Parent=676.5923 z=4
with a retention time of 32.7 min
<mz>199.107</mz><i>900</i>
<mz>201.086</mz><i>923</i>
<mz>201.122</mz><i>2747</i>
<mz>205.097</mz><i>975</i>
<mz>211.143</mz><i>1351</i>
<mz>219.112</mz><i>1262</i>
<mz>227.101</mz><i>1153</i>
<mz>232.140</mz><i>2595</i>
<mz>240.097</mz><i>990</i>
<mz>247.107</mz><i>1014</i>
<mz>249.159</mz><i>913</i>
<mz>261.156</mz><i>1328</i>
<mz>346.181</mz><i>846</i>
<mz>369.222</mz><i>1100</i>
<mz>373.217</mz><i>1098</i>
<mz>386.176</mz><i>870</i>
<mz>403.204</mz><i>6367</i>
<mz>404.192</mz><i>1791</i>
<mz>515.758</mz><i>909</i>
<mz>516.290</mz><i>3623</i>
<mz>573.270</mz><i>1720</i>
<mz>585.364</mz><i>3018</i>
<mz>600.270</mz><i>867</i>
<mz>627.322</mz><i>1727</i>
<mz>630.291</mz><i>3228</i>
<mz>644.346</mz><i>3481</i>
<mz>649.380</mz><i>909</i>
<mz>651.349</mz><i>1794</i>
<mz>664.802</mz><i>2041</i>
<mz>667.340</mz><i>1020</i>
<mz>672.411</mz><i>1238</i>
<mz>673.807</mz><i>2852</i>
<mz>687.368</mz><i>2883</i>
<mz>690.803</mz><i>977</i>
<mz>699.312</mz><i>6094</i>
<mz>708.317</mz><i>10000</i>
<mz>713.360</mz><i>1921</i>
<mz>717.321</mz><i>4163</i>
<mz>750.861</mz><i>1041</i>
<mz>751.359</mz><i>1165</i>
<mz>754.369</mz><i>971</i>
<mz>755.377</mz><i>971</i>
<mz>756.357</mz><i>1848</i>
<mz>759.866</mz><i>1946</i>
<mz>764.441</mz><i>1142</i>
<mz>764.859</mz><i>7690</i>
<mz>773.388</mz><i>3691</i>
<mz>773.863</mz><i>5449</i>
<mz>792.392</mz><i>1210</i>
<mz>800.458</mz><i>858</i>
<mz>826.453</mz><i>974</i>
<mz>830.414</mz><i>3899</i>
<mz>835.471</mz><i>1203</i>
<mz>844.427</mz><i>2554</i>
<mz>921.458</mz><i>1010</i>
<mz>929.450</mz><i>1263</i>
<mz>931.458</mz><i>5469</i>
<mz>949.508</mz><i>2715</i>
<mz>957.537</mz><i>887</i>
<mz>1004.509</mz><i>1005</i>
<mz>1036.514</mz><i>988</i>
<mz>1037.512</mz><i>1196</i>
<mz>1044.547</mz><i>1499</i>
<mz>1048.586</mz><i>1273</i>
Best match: RLFNSSSHTDNSSLLLSAEQLGNGR
Confidence: 99%
Calculated mass: 2702.3372 Da | Mass error: +1.1 ppm | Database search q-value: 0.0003 | Taxon: Saccharomyces cerevisiae | Measured neutral mass: 2702.340 Da
Matched peaks:
201.086 → internal-AE
201.122 → internal-SL
232.140 → y2
346.181 → y3
386.176 → y4-NH3
403.204 → y4
515.758 → b9^2
516.290 → y5
573.270 → b10^2
627.322 → y6-NH3
630.291 → b11^2
644.346 → y6
664.802 → b12-H2O^2
673.807 → b12^2
708.317 → b13-H2O^2
717.321 → b13^2
755.377 → y7-H2O
756.357 → y7-NH3
764.859 → b14-H2O^2
773.388 → y7
773.863 → b14^2
792.392 → b7
830.414 → b15^2
844.427 → y8
921.458 → b17-H2O^2
929.450 → b8
931.458 → y9
1044.547 → y10

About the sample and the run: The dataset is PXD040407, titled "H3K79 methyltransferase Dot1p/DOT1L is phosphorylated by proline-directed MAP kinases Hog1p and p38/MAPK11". Sample species: Saccharomyces cerevisiae. The sample: material: purified Dot1p protein (gel band). Protease for the digest: trypsin. These spectra were measured on Q Exactive HF.